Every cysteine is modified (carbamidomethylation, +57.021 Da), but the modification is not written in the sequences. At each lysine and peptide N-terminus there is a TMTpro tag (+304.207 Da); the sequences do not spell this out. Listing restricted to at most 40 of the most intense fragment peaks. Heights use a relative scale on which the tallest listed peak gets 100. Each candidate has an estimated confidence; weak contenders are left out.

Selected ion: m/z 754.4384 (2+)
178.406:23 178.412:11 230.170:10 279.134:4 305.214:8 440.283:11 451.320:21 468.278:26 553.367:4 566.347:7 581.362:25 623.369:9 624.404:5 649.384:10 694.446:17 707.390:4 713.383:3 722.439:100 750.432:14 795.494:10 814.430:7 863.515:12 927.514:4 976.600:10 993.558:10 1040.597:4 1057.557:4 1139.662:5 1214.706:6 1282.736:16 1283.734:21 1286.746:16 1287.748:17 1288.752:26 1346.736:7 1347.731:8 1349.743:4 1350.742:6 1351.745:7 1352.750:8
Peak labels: 451.32 [y1 +K] | 566.35 [y2 +D] | 713.38 [y3 +M[Oxidation]] | 814.43 [y4 +T] | 927.51 [y5 +L] | 1040.60 [y6 +L] | 468.28 [b1 +Y] | 581.36 [b2 +L] | 694.45 [b3 +L] | 795.49 [b4 +T] | 1057.56 [b6 +M[Oxidation]D] | 649.38 [y3-CH4SO] | 750.43 [y4-CH4SO] | 863.52 [y5-CH4SO] | 976.60 [y6-CH4SO] | 993.56 [b6-CH4SO] | 440.28 [a1] | 553.37 [a2] | 722.44 [precursor-CH4SO^2+] | 305.21 [cleaved tag]
Candidate sequences:
- YLLTM[Oxidation]DK (99%)
Mods: oxidation on M5 | Molecular formula: C56[13C]14H116N10[15N]4O19S | Calculated monoisotopic mass: 1506.8613 Da | Precursor mass error: +0.6 ppm | Intensity explained: 59% | Backbone bonds with an ion: 6 of 6 | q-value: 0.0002 | Protein match: SUMO-activating enzyme subunit 2 (UBA2, Q9UBT2) | Taxon: Homo sapiens | Observed mass: 1506.862 Da

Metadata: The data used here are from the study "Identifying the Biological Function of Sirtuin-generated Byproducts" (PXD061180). The sample derives from Homo sapiens. The study asks whether O-acetyl-ADP-ribose, a byproduct of sirtuin deacetylation, and related metabolites bind proteins. HCT116 cell lysates were treated with water or each metabolite, heated over a temperature gradient, and the soluble proteome was quantified in one TMTpro multiplex using a proteome integral solubility (PISA) assay. The runs are basic reversed-phase fractions of that single multiplex. Sample details: strain: HCT116; material: cell lysate; extract: soluble fraction after 48-58 °C heat gradient; multiplexed treatments: water control, O-acetyl-ADP-ribose, ADP-ribose, nicotinamide, NAD, AMP (1 mM each). The protease used was trypsin. Instrument: Orbitrap Fusion Lumos, HCD.